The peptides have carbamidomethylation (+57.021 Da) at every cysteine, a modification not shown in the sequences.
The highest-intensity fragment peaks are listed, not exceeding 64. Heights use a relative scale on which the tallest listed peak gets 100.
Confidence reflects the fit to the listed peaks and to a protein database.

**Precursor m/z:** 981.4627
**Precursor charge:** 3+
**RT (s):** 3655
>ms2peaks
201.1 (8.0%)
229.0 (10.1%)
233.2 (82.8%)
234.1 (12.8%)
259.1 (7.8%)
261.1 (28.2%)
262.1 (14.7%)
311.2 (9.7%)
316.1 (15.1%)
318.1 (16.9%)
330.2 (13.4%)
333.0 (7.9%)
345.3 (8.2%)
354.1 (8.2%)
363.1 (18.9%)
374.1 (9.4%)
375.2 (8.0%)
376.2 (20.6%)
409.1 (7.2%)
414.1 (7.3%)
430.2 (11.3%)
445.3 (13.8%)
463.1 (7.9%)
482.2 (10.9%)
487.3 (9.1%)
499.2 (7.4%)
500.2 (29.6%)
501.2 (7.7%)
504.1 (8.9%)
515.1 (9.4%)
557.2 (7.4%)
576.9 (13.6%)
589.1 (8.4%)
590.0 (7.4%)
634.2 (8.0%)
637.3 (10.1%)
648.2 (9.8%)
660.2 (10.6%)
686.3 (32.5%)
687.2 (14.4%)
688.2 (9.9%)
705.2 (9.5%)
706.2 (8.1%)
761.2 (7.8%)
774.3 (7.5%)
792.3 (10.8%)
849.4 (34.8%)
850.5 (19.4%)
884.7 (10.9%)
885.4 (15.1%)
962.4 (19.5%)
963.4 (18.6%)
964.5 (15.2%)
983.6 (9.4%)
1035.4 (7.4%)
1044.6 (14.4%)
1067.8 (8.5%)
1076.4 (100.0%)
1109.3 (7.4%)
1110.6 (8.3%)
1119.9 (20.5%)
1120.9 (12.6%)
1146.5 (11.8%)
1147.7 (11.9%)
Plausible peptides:
1. FIDSGNASPAFNM[Oxidation]ALDEALLYWHSEK, 90%
Modifications: oxidation on M13; Formula: C133H192N32O42S; Calculated mass: 2941.3593 Da; Precursor error: +2.4 ppm; Matched intensity: 53%; Bonds covered: 12 of 25; Protein match: Octanoyltransferase LipM (lipM, P54511); Protein positions: 8-33; Protein's organism: Bacillus subtilis; Neutral mass: 2941.366 Da; Order not fixed by the main ion series: F1-I2, G5-N6, P9-E17, A18-L19, S24-K26
Peak identities:
| m/z | ion |
|---|---|
| 363.1 | y3 |
| 500.2 | y4 |
| 686.3 | y5 |
| 849.4 | y6 |
| 962.4 | y7 |
| 1146.5 | y9 |
| 1076.4 | y18²⁺ |
| 261.1 | b2 |
| 376.2 | b3 |
| 463.1 | b4 |
| 634.2 | b6 |
| 705.2 | b7 |
| 792.3 | b8 |
| 259.1 | y2-NH3 |
| 774.3 | b8-H2O |
| 233.2 | a2 |
| 445.3 | b4-H2O or b9²⁺ |
| 482.2 | y4-H2O or y7²⁺ |
| 1119.9 | y19²⁺ or b21-H2O²⁺ |
| 501.2 | y4 iso1 |
| 850.5 | y6 iso1 |

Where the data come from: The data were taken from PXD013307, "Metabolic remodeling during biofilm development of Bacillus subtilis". The sample originates from Bacillus subtilis subsp. subtilis NCIB 3610 = ATCC 6051 = DSM 10. Sample conditions: strain: NCIB 3610; material: pellicle biofilm cells; time: 28 h. The peptides result from digestion with trypsin. These are HCD spectra. MS2 resolution: low (0.5 m/z tolerance).